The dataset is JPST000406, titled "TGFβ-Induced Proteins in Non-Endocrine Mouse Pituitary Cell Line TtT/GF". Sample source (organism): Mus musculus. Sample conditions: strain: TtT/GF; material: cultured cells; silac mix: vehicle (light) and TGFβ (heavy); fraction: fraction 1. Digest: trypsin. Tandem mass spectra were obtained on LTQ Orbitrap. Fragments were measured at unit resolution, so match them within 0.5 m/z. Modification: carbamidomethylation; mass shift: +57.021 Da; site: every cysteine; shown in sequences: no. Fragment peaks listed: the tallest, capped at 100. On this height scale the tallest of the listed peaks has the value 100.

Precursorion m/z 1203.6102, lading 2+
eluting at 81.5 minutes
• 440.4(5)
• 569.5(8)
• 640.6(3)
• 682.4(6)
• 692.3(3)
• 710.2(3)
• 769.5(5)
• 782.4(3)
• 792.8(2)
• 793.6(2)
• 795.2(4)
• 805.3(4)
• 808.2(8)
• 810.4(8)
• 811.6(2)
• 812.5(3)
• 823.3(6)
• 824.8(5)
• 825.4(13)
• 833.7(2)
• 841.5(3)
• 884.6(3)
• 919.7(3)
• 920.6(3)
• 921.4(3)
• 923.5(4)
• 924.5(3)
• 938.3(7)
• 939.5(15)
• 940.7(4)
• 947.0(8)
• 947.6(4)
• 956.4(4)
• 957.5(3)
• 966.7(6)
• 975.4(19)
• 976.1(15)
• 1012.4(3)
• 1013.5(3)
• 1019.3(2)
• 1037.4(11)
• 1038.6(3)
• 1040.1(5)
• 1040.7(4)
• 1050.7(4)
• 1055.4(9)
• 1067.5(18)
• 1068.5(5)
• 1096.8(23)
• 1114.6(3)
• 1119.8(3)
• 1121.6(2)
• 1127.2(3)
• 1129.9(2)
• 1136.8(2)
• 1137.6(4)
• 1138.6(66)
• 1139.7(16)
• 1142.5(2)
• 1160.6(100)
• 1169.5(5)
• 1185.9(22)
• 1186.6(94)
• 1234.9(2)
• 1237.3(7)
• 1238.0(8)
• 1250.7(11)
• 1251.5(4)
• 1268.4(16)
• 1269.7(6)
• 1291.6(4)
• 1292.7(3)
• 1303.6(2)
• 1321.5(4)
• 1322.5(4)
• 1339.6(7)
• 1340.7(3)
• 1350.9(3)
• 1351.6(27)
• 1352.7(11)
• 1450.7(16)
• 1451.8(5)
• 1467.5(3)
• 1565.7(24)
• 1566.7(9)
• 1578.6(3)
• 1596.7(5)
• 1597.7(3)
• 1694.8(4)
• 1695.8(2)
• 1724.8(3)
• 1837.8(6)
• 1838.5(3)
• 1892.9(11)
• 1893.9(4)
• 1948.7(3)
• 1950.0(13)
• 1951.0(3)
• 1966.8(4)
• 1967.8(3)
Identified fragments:
y_6 682.4
y_7 810.4
y_7 13C 811.6
b_8-H2O 823.3
b_8 841.5
y_8-H2O 921.4
b_9-H2O 938.3
y_8 939.5
y_8 13C 940.7
y_17^2+ 947.0
b_9 956.4
b_9 13C 957.5
y_18^2+ 975.4
b_10-H2O 1037.4
b_10-H2O 13C 1038.6
y_19^2+ 1040.1
b_10 1055.4
y_9 1067.5
y_9 13C 1068.5
y_20^2+ 1096.8
y_10-NH3 1121.6
y_10 1138.6
y_10 13C 1139.7
b_11 1169.5
b_12-H2O 1250.7
b_13 1339.6
b_13 13C 1340.7
y_12 1351.6
y_12 13C 1352.7
y_13 or b_14-NH3 1450.7
y_14 1565.7
y_14 13C 1566.7
b_15-H2O 1578.6
b_15 1596.7
b_15 13C 1597.7
y_15 1694.8
y_15 13C 1695.8
b_16 1724.8
b_17 1837.8
y_17 1892.9
y_17 13C 1893.9
y_18 1950.0
y_18 13C 1951.0
b_18 1966.8
b_18 13C 1967.8
Possible identities:
#1 ITLEGPTEDVNVAQEQIEGMVK(+6), 99%
PTMs: a heavy SILAC label on K22; Molecular formula: C96[13C]6H170N26O38S; Calculated monoisotopic mass: 2405.2091 Da; Error: -1.4 ppm; Share of listed intensity explained: 49%; Bond coverage: 16 of 21; Protein match: Vigilin (Hdlbp, Q8VDJ3); Species: Mus musculus; Measured neutral mass: 2405.206 Da